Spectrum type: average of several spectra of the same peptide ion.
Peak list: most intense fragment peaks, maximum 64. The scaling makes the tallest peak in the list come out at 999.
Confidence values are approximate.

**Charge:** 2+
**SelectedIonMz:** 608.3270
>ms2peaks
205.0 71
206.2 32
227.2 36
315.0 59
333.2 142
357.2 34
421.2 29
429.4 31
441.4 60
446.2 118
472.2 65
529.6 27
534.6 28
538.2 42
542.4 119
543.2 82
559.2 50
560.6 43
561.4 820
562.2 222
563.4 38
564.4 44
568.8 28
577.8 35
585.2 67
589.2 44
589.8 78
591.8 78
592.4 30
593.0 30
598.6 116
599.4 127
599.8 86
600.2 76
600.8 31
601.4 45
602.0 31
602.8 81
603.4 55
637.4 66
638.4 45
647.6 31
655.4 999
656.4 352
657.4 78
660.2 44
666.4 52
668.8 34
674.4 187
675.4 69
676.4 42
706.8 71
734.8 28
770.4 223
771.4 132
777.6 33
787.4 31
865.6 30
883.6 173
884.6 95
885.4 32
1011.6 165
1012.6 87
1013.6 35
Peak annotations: y3+ 333.2; y4+ 446.2; y5+ 561.4; y6+ 674.4; y7+ 787.4; b2+ 227.2; b5+ 542.4; b6+ 655.4; b8+ 883.6; b9+ 1011.6; b6-H2O+ 637.4; b8-H2O+ 865.6; b7+ or y7-NH3+ 770.4; precursor-H2O++ 599.4; b6+ isotope 656.4; y6+ isotope 675.4; b8+ isotope 884.6; b9+ isotope 1012.6
Candidates, best first:
1. LLDSLLDIQDA (99%)
Molecular formula: C53H90N12O20
Calculated monoisotopic mass: 1214.6394 Da
Share of listed intensity explained: 60%
Bond coverage: 7 of 10

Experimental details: Sample species: Danio rerio. Fragmentation type: CID. Fragment masses are of low resolution, good to about 0.5 m/z.